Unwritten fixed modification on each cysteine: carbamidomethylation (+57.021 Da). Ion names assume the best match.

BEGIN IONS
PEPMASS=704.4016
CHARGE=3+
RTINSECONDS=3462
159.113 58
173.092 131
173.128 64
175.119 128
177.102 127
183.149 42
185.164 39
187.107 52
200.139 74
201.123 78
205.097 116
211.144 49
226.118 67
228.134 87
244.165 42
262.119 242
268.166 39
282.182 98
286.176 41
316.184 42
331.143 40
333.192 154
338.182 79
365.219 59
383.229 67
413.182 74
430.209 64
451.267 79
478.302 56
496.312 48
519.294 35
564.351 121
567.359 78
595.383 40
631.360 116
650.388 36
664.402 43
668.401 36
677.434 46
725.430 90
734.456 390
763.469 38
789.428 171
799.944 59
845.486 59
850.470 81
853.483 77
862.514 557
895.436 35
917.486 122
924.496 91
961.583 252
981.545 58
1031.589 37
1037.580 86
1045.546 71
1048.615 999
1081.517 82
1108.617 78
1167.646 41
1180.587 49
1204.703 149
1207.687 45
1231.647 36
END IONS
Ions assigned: y1 +R (175.119) | y5 (631.360) | y5++ (316.184) | y7 +GT (789.428) | y8 +Q (917.486) | y9 +Q (1045.546) | y11 +SV (1231.647) | b2 +TA (173.092) | b3 +L (286.176) | b4 +P (383.229) | b5 +L (496.312) | b7 +AT (668.401) | y5-CH4SO (567.359) | y7-CH4SO (725.430) | y8-CH4SO (853.483) | y9-CH4SO (981.545) | y11-CH4SO (1167.646) | b3-H2O (268.166) | b4-H2O (365.219) | b5-H2O (478.302) | b7-H2O (650.388) | b8-H2O (763.469) | internal ALP (282.182) | internal PLATIV (595.383)
Top hit: TALPLATIVSVQQGTPM(ox)LVR
Match probability: 98%
Runners-up: none
Chemical formula: C93H163N25O28S | Theoretical neutral mass: 2110.1820 Da | Mass error: +0.5 ppm | Intensity explained: 26% | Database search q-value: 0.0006 | Protein match: Uridine 5'-monophosphate synthase (r-l, Q01637) | Protein positions: 78-97 | Organism: Drosophila melanogaster | Specificity: one end was not made by the enzyme

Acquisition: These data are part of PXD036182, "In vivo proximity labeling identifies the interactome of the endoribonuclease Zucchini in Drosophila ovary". The biological material was derived from Drosophila melanogaster. Sample conditions: material: ovary; genotype: transgenic Zucchini-TurboID; treatment: bait: Zucchini-TurboID; extract: streptavidin-enriched biotinylated peptides. The protein sample was treated with trypsin for digestion. Data were collected with HCD fragmentation on Orbitrap Eclipse.